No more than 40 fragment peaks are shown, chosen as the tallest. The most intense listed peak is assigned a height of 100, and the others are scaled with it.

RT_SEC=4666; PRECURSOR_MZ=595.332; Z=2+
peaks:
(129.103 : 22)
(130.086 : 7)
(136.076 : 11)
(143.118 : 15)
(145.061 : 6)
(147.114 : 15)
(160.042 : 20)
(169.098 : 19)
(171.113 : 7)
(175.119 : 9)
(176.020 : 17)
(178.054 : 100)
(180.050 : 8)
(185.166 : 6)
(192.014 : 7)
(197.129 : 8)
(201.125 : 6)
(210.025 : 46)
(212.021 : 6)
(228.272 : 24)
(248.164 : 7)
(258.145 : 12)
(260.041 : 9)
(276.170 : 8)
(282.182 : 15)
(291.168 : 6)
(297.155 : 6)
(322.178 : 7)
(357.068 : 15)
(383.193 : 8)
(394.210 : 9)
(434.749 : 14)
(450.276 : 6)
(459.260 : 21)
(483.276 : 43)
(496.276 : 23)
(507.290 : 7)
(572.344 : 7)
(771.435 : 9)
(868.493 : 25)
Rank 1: [-17.0265]-QIPPAQLPNTK (0.99)
Mods: cyclisation to pyroglutamate on the N-terminus | Elemental formula: C54H88N14O16 | Calculated monoisotopic mass: 1188.6503 Da | Bond coverage: 7 of 10 | Precursor neutral mass: 1188.649 Da
Fragment ions:
m/z 129.103: y1-H2O
m/z 130.086: y1-NH3
m/z 147.114: y1
m/z 197.129: a2
m/z 248.164: y2
m/z 297.155: internal PAQ
m/z 322.178: b3
m/z 394.210: internal PPAQ
m/z 434.749: y8(2+)
m/z 459.260: y4
m/z 483.276: y9(2+)
m/z 572.344: y5
m/z 771.435: y7
m/z 868.493: y8

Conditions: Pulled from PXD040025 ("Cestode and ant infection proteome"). organism=Temnothorax nylanderi. The study asks how the cestode Anomotaenia brevis changes its ant intermediate host Temnothorax nylanderi, which lives longer and changes behaviour and colour when infected. Haemolymph proteomes of infected ants and uninfected ants were compared to find parasite-secreted proteins and shifts in host proteins. Proteolytic enzyme: trypsin. Instrument and fragmentation method: Q Exactive HF, HCD.